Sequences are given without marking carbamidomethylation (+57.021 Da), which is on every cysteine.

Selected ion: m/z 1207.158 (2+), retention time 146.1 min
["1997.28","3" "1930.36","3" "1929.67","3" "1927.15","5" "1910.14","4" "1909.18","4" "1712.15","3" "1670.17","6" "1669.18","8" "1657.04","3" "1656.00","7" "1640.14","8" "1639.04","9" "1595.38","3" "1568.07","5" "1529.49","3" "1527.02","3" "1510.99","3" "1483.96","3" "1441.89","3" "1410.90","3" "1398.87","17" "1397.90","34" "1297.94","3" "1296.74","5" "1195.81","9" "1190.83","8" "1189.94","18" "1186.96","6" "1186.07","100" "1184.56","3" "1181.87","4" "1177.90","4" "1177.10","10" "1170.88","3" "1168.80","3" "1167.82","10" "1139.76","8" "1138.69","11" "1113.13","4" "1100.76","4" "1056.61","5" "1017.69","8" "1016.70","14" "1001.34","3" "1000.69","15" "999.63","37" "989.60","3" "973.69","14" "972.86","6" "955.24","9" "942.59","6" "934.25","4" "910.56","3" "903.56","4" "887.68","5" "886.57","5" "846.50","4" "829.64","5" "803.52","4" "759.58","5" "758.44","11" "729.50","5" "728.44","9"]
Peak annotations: y(7) at 758.44, y(8) at 887.68, y(10) at 1100.76, y(13) at 1397.90, y(14) at 1510.99, y(15) at 1568.07, b(7) at 846.50, b(8) at 903.56, b(9) at 1016.70, b(14) at 1527.02, b(15) at 1656.00, b(6)-NH3 at 728.44, b(7)-NH3 at 829.64, b(8)-NH3 at 886.57, b(9)-NH3 at 999.63, b(11)-NH3 at 1195.81, b(12)-NH3 at 1296.74, b(13)-NH3 at 1410.90, b(15)-NH3 at 1639.04, b(18)-NH3 at 1909.18, b(6)-NH3 M+1 at 729.50, y(7) M+1 at 759.58, b(9)-NH3 M+1 at 1000.69, b(9) M+1 at 1017.69, y(13) M+1 at 1398.87, b(15)-NH3 M+1 at 1640.14, b(15) M+1 at 1657.04, b(18)-NH3 M+1 at 1910.14
Candidate sequences:
  (+43.01)-RGVEFLTGLPVTNVEGNVIDLK | long shot, 30%
Observed mass: 2412.301 Da

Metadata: organism=Bacillus subtilis subsp. subtilis str. 168. Sample conditions: strain: 168 trp+; material: cells; extract: Lys-C digest; method: LTQ Orbitrap Elite, CID. Ion dissociation was performed by CID. Low-resolution MS/MS; allow 0.5 m/z on fragment masses.